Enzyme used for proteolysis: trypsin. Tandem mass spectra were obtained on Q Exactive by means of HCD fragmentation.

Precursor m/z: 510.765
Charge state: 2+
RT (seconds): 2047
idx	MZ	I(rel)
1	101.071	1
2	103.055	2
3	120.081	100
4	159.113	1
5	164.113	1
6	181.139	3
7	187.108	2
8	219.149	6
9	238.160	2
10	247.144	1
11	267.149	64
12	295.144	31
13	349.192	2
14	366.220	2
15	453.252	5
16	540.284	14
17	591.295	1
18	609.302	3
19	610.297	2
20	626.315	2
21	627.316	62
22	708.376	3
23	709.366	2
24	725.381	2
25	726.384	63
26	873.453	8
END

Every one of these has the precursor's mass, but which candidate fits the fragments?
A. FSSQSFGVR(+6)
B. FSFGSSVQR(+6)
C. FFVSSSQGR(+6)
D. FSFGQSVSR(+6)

C, that is, FFVSSSQGR(+6). Count the b and y ions that match: 2 for A, 2 for B, 9 for C and 2 for D.

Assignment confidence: near certain
Assigned peaks: 101.071 [Q immonium], 120.081 [F immonium], 159.113 [int(VS-CO)], 164.113 [y(1)-NH3], 181.139 [y(1)], 187.108 [int(VS)], 219.149 [int(FV-CO)], 238.160 [y(2)], 247.144 [int(FV)], 267.149 [a(2)], 295.144 [b(2)], 349.192 [y(3)-NH3], 366.220 [y(3)], 453.252 [y(4)], 540.284 [y(5)], 609.302 [y(6)-H2O], 627.316 [y(6)], 708.376 [y(7)-H2O], 726.384 [y(7)], 873.453 [y(8)]